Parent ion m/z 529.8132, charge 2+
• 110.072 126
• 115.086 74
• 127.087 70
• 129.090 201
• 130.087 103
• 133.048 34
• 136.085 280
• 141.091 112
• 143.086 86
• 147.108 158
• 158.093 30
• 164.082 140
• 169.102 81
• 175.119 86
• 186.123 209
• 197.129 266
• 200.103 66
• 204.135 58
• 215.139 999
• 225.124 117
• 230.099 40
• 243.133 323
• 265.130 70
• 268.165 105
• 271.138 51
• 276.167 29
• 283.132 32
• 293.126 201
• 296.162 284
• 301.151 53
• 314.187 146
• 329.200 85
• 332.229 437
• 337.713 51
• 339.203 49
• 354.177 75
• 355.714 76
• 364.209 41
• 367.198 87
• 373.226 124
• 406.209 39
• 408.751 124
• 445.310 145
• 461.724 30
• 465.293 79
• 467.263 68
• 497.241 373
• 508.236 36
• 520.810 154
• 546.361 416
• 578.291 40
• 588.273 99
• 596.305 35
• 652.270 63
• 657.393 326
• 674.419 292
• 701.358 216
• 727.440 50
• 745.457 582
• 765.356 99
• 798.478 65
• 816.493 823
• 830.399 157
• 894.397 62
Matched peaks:
* 204.135 = y1
* 332.229 = y2
* 445.310 = y3
* 546.361 = y4
* 674.419 = y5
* 337.713 = y5^2+
* 745.457 = y6
* 816.493 = y7
* 408.751 = y7^2+
* 465.293 = y8^2+
* 243.133 = b2
* 186.123 = y1-H2O
* 657.393 = y5-NH3
* 329.200 = y5-NH3^2+
* 727.440 = y6-H2O
* 798.478 = y7-H2O
* 225.124 = b2-H2O
* 296.162 = b3-H2O
* 367.198 = b4-H2O
* 596.305 = b6-H2O
* 215.139 = a2
* 520.810 = parent-H2O^2+
* 200.103 = internal-AQ
* 271.138 = internal-AAQ
* 301.151 = internal-AQT
Best hit: ELAAQTIKK[Carbamidomethyl], low; or ELAAQTIK[Carbamidomethyl]K, very low

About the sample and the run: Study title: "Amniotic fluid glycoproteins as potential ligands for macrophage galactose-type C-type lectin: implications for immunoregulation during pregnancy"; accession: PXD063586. Material from Homo sapiens was analysed. Conditions of this sample: material: amniotic fluid. The enzyme used for digestion was trypsin. The experiment used Orbitrap Exploris 480 as its mass spectrometer.